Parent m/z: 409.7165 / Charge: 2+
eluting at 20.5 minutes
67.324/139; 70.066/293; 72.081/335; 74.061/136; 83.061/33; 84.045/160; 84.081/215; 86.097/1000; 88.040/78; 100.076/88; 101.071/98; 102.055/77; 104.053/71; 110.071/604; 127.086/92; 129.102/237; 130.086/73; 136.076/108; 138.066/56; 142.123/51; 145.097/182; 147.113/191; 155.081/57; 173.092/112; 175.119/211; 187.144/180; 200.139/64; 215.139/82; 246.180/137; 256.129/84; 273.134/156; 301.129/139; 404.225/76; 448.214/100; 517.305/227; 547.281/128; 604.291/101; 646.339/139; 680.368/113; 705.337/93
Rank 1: LTNEDVK
Estimated probability: 95%
PTMs: none | Chemical formula: C34H59N9O14 | Error: +0.4 ppm | Intensity explained: 47% | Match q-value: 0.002 | From protein: CDKN2A-interacting protein (CDKN2AIP, Q9NXV6) | Taxon: Homo sapiens | Measured neutral mass: 817.418 Da | Stretches of unproven order: N3-D5
Explained peaks:
147.113,y1
246.180,y2
604.291,y5
705.337,y6
215.139,b2
129.102,y1-H2O
130.086,y1-NH3
187.144,a2
72.081,V immonium
74.061,T immonium
84.045,E-H2O immonium
84.081,K-NH3 immonium
86.097,L/I immonium
88.040,D immonium
102.055,E immonium

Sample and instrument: Organism(s): Homo sapiens. Sample conditions: strain: M9-ENL1; material: cell lysate; extract: neutravidin pull-down with biotinylated micheliolide probe. Digested with trypsin. Run on Q Exactive Plus, fragmented with HCD.